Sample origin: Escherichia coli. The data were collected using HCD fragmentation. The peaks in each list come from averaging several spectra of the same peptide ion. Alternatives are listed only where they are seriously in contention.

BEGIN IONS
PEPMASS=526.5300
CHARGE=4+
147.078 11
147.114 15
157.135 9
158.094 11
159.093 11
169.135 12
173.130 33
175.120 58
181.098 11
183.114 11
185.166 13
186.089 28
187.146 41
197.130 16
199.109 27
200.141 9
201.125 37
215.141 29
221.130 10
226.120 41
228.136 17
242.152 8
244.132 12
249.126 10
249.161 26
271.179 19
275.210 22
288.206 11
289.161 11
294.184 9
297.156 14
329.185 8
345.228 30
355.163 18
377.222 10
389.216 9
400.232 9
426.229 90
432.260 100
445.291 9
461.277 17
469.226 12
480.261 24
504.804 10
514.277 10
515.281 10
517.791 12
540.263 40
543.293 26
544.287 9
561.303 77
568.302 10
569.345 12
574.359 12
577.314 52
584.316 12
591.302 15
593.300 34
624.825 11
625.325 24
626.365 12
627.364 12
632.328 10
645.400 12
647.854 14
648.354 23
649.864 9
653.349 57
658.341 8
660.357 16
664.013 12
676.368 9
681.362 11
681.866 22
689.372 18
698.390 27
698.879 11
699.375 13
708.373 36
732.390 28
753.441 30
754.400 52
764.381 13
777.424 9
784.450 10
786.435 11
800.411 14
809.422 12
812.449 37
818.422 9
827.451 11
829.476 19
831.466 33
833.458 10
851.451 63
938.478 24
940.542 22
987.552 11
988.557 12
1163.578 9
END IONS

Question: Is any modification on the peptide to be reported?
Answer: No, nothing to report.

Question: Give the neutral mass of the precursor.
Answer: Applying (m/z − 1.00728) × 4 yields 2102.091 Da.

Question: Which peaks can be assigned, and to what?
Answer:
158.094	y1-NH3
159.093	imm W
175.120	y1
271.179	y2-NH3
288.206	y2
345.228	y3
355.163	int(PQE)
432.260	y4
543.293	y5-H2O
544.287	y5-H2O M+1
561.303	y5
569.345	b5
626.365	b6
647.854	b11^2
664.013	y17^3
689.372	b12-H2O^2
708.373	y6
784.450	a7
809.422	y7
812.449	b7
940.542	b8
1163.578	y10

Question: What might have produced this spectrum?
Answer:
* IGRELGWKPQETFESGIR, firm

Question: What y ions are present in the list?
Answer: y1, y2, y3, y4, y5, y6, y7, y10 and y17.

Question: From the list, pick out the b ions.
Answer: b5, b6, b7, b8 and b11.

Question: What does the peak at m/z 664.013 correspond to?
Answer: The identity of the m/z 664.013 peak is y17^3: the last 17 residues (GRELGWKPQETFESGIR), charge 3+.